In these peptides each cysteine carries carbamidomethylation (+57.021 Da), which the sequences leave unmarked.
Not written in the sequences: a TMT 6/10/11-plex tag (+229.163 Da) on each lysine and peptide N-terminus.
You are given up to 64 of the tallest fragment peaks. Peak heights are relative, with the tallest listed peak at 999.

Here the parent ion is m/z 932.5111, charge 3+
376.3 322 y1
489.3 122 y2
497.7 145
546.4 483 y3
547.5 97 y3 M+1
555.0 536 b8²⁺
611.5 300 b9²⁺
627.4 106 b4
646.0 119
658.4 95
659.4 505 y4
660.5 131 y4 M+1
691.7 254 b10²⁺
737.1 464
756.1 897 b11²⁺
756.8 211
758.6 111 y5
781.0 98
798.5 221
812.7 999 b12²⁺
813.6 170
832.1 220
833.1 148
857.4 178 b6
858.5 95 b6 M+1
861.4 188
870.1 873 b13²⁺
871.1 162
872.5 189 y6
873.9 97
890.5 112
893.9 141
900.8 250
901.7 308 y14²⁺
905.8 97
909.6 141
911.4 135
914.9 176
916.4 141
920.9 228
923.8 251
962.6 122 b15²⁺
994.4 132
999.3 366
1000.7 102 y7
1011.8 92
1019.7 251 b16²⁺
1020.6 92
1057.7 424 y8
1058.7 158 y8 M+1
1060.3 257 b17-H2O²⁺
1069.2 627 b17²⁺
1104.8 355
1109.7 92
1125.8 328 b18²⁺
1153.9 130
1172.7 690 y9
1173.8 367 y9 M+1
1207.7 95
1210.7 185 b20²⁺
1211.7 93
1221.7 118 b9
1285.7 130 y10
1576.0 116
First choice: NGLLTEHNICEIN[Deamidated]GQNVIGLK, probability 98%
Modifications: deamidation on N13 | Formula: C115[13C]8H205N31[15N]2O38S | Calculated monoisotopic mass: 2794.5053 Da | Precursor error: +2.2 ppm | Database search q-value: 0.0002 | Protein match: Syntenin-1 (SDCBP, O00560) | Position in protein: 230-250 | Neutral mass: 2794.511 Da | Residues the ladder does not order: N1-L4, T5-E6

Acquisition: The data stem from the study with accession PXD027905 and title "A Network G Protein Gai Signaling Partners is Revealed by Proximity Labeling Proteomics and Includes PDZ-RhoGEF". Species: Homo sapiens. Proteolysis: trypsin. These are CID spectra acquired on Orbitrap Fusion. Fragments were measured at unit resolution, so match them within 0.5 m/z.